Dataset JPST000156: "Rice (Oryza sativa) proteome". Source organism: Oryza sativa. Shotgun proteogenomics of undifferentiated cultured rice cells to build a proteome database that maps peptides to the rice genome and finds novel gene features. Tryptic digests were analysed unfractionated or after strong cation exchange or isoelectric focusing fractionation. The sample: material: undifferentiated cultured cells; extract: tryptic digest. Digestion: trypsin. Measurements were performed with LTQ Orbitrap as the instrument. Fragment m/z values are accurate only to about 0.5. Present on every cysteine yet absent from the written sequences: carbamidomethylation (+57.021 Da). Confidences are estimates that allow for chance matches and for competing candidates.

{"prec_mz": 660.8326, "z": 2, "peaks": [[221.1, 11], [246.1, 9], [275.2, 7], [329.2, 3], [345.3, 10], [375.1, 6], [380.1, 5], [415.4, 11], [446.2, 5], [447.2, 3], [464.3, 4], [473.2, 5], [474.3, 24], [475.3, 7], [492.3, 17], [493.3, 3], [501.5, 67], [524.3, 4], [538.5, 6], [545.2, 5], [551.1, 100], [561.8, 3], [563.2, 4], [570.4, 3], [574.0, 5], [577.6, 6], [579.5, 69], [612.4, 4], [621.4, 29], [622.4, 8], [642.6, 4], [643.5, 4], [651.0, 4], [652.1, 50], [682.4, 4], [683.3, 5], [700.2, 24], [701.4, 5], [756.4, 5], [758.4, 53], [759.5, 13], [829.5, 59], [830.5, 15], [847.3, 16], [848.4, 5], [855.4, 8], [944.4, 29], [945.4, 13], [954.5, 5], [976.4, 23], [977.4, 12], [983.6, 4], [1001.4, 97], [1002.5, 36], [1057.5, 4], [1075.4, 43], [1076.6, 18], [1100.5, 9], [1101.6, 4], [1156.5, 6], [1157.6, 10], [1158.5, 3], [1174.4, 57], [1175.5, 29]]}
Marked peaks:
551.1 y10 2+
1001.4 y9
579.5 y11 2+
501.5 y9 2+
829.5 y7
1174.4 b11
758.4 y6
652.1 prec-H2O 2+
1075.4 b10
1002.5 y9 M+1
621.4 y5
1175.5 b11 M+1
944.4 y8
474.3 y4
700.2 b7
976.4 b9
492.3 b5
847.3 b8
830.5 y7 M+1
759.5 y6 M+1
945.4 y8 M+1
977.4 b9 M+1
415.4 y7 2+ or b8-H2O 2+
221.1 b2
345.3 y3
1157.6 y11
246.1 y2
1100.5 y10
622.4 y5 M+1
475.3 y4 M+1
1156.5 b11-H2O
545.2 b6-H2O
848.4 b8 M+1
464.3 a5
563.2 b6
1101.6 y10 M+1
1057.5 b10-H2O
983.6 y9-H2O
682.4 b7-H2O
493.3 b5 M+1
1158.5 y11 M+1
Hits:
  YGVGDAHFEVVK	near certain
PTMs: none | Theoretical neutral mass: 1319.6510 Da | Precursor error: -0.3 ppm | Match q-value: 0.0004 | Taxon: Oryza sativa | Residues whose order the peaks leave open: none